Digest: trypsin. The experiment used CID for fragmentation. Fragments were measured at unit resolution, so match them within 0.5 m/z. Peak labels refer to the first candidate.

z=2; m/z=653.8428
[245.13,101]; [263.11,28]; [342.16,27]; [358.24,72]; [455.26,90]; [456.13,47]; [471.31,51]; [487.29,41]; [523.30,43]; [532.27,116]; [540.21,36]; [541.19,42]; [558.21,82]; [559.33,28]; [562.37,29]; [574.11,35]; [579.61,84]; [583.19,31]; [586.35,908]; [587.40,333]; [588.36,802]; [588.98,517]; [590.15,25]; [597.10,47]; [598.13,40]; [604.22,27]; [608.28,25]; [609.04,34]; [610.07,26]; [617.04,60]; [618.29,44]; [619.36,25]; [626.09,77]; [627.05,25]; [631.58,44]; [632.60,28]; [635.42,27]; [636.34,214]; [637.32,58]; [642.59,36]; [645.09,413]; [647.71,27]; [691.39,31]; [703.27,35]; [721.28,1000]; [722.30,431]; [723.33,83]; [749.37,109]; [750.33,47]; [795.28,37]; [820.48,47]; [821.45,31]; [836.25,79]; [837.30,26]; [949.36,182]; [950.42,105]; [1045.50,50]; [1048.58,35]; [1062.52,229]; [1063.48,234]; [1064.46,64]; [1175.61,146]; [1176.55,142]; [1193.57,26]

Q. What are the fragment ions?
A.
b6 721.28
y5 586.35
b6 iso1 722.30
prec-H2O++ 645.09
y5 iso1 587.40
y9 or b9 1062.52
b8 or y8 949.36
b10 1175.61
y6 749.37
y2 or b2 245.13
b5 558.21
b7 836.25
y4 471.31
y7 820.48
y6 iso1 750.33
b4 487.29
b5-H2O 540.21
b6-H2O 703.27
y7 iso1 821.45
b5 iso1 559.33
b7 iso1 837.30

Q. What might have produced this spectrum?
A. EDLEAYDILLL
Probability correct: 95%
Other candidates: none

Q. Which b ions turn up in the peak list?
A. b4, b5, b6, b7 and b10.

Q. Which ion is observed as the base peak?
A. The peak at m/z 721.28 is assigned to b6, which represents the first 6 residues (EDLEAY), charge 1+.

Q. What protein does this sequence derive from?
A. Flavodoxin 1 (fldA, P61951), residues 42 to 52.